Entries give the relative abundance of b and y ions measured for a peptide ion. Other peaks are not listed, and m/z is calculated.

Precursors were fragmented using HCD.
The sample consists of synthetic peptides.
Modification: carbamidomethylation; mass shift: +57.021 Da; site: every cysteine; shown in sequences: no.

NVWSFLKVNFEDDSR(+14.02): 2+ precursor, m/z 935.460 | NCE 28
214.119	450	b2
276.167	999	y2
391.194	230	y3
400.198	330	b3
487.230	130	b4
562.273	70	y9^2
735.865	220	y12^2
747.382	120	b6
782.332	100	y6
828.904	569	y13^2
896.374	669	y7
974.546	220	b8
995.443	949	y8
1123.538	829	y9
1236.622	519	y10
1383.690	260	y11
1470.722	410	y12
1594.754	110	b13

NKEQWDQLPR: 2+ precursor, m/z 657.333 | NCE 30
175.119	120	y1
272.172	609	y2
372.188	300	b3
385.256	180	y3
500.246	250	b4
513.314	340	y4
600.312	500	y9^2
628.341	400	y5
686.326	70	b5
801.353	100	b6
814.421	679	y6
942.479	999	y7
1042.495	170	b8
1071.522	370	y8

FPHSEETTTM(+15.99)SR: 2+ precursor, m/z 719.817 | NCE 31
245.128	50	b2
382.187	90	b3
469.219	20	b4
510.234	20	y4
589.245	140	b10^2
597.756	999	y10^2
598.262	480	b5
611.282	20	y5
646.283	190	y11^2
712.329	50	y6
841.372	60	y7
970.415	100	y8
1057.447	230	y9
1194.505	90	y10

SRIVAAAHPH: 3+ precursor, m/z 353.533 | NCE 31
156.077	659	y1
195.598	150	y3^2
228.650	20	b4^2
231.116	90	y4^2
244.140	480	b2
253.130	999	y2
264.169	20	b5^2
266.635	60	y5^2
302.154	40	y6^2
357.224	659	b3
390.188	70	y3
403.735	20	b8^2
456.293	529	b4
461.226	120	y4
527.330	480	b5
532.263	180	y5
598.367	240	b6
603.300	130	y6
669.404	170	b7